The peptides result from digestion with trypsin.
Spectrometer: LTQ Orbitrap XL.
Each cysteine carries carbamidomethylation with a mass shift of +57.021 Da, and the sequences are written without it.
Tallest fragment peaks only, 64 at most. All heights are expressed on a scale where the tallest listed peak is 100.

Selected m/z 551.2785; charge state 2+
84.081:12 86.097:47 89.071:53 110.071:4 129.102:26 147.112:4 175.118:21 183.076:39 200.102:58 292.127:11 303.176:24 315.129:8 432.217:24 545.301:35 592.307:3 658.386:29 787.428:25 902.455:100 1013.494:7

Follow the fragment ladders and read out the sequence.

Precursor record: m/z 551.2785 | charge 2+ | neutral mass 1100.542 Da.

y ions: C-terminus first, starting mass water plus a proton (19.018):
y1 175.118: +156.100 = R
y2 303.176: +128.058 = Q
y3 432.217: +129.041 = E
y4 545.301: +113.084 = L/I
y5 658.386: +113.085 = L/I
y6 787.428: +129.042 = E
y7 902.455: +115.027 = D
MH+ - last y ion: 199.09 = a gap, perhaps A + Q

b-ion ladder, read starting at the N-terminus, from a single proton (1.007):
b2 200.102: +199.095 = a gap, perhaps A + Q
b3 315.129: +115.027 = D

Partial sequence: <gap 199.095>DELLEQR. L = Leu or Ile.

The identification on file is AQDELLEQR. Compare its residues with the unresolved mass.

199.095 Da is AQ, whose residues add up to 199.096.
Total: 1100.546 Da calculated, 1100.542 Da from the precursor.

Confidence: 0.99
Labelled peaks:
175.118: y1
303.176: y2
432.217: y3
545.301: y4
658.386: y5
787.428: y6
902.455: y7
200.102: b2
315.129: b3
1013.494: y8-NH3
183.076: b2-NH3
86.097: imm. L/I